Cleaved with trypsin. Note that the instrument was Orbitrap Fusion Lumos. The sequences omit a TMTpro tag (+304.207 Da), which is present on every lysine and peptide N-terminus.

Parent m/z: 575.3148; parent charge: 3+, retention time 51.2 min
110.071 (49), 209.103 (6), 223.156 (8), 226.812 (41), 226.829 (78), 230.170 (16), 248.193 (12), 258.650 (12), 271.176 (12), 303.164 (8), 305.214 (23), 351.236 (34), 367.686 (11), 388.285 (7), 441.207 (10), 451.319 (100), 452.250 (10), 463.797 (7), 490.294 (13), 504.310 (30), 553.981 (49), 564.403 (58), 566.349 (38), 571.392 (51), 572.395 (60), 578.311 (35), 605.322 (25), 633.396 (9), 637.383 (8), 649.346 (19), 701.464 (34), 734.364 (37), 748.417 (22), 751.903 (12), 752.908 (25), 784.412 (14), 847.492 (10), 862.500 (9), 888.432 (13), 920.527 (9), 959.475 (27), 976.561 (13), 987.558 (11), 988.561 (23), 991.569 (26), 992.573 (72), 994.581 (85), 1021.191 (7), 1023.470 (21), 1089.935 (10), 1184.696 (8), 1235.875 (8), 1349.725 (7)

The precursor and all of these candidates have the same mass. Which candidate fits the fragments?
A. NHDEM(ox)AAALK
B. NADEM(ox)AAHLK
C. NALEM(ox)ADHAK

Option B, NADEM(ox)AAHLK. Ion types: b and y; matched: 2 for A, 8 for B and 2 for C.

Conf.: 99%
Peak annotations: 451.32 (y1) | 564.40 (y2) | 110.07 (imm H) | 553.98 (p-CH4SO 3+) | 734.36 (b4) | 701.46 (y3) | 351.24 (y3 2+) | 959.48 (b7-CH4SO) | 605.32 (b3) | 305.21 (whole tag) | 1023.47 (b7) | 490.29 (b2) | 888.43 (b6-CH4SO)